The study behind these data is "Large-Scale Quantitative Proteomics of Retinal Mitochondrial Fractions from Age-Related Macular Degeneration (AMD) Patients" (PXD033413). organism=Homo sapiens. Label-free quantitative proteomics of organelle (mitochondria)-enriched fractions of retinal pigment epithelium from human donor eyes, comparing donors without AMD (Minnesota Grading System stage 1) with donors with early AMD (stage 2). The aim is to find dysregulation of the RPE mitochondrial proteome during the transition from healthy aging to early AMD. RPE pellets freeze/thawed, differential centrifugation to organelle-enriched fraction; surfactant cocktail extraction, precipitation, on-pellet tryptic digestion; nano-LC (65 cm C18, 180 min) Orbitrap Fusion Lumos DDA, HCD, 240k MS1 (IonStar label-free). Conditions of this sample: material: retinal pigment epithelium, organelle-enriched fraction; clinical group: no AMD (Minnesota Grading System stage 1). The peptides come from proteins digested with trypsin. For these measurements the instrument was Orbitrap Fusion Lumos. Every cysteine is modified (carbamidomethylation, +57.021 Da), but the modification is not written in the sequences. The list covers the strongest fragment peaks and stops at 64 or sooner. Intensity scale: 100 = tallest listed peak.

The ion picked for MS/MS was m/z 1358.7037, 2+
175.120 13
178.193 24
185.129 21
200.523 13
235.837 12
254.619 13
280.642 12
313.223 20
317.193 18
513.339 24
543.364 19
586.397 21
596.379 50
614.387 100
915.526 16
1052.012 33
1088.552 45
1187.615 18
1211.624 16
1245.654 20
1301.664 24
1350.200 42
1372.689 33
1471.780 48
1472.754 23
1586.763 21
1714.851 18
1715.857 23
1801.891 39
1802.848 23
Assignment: KLASLTPGFSGADVANVCNEAALIAAR
Certainty: 0.99
Mods: only the fixed ones; Formula: C117H194N34O38S; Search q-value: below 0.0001; Protein match: Mitochondrial inner membrane m-AAA protease component AFG3L2 (AFG3L2, Q9Y4W6); Position in protein: 508-534; Measured neutral mass: 2715.393 Da; Residues the ladder does not order: K1-A3, S4-L5, P7-F9, G11-D13, C18-A21
Annotated peaks: y1 at 175.120; y3 at 317.193; y5 at 543.364; y10 at 1088.552; y11 at 1187.615; y12 at 1301.664; y13 at 1372.689; y14 at 1471.780; y17 at 1714.851; y18 at 1801.891; b3 at 313.223; b5 at 513.339; b6 at 614.387; b9 at 915.526; b13 at 1245.654; b21²⁺ at 1052.012; b6-H2O at 596.379; a6 at 586.397; p-NH3²⁺ at 1350.200; int LA at 185.129; y17 M+1 at 1715.857